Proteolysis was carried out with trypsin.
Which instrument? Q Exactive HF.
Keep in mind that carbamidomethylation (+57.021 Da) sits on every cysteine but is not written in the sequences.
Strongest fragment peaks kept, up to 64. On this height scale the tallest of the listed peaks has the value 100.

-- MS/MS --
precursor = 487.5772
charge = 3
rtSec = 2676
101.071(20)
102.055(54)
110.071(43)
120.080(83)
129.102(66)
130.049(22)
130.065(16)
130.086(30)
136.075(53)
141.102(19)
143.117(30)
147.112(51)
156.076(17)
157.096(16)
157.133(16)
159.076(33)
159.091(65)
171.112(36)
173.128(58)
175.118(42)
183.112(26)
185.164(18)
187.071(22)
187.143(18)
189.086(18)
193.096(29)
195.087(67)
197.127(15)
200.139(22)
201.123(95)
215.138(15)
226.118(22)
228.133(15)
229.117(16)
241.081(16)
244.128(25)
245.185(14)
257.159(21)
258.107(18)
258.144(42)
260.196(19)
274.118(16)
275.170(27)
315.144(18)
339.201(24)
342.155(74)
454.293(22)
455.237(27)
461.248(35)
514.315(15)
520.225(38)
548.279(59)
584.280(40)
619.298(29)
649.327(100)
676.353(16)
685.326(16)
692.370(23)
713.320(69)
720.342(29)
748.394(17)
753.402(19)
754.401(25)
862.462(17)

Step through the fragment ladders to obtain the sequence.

For precursor m/z 487.5772 and charge 3+: neutral mass 1459.710 Da.

The y ladder begins at 19.018 (water plus a proton) and is read from the C-terminus:
y1 147.112: +128.094 = K
y2 275.170: +128.058 = Q
y3 461.248: +186.078 = W
y4 548.279: +87.031 = S
y5 649.327: +101.048 = T
y6 748.394: +99.067 = V
From the final y ion to the whole peptide (MH+): 712.32 = a gap, not read here

From the N-terminus, the b series, with one proton (1.007) as its origin:
b2 195.087: +194.080 = perhaps G + H (order unknown)
b3 342.155: +147.068 = F
b4 455.237: +113.082 = L/I
b5 584.280: +129.043 = E
b6 713.320: +129.040 = E

Combined: (194.080 Da)FLEEVTSWQK. These steps give only the mass of each gap. Leu and Ile weigh the same, so both are written L.

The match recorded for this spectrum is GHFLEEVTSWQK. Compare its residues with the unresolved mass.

194.080 Da is GH, whose residues add up to 194.080.
Calculated mass 1459.710 Da; observed 1459.710 Da.

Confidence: 0.99
Peak identities: 147.11 = y1 +K; 275.17 = y2 +Q; 461.25 = y3 +W; 548.28 = y4 +S; 649.33 = y5 +T; 748.39 = y6 +V; 195.09 = b2 +GH; 342.16 = b3 +F; 455.24 = b4 +L; 584.28 = b5 +E; 713.32 = b6 +E; 129.10 = y1-H2O; 130.09 = y1-NH3; 257.16 = y2-H2O; 258.14 = y2-NH3; 685.33 = a6; 101.07 = Q immonium; 102.06 = E immonium; 110.07 = H immonium; 120.08 = F immonium; 159.09 = W immonium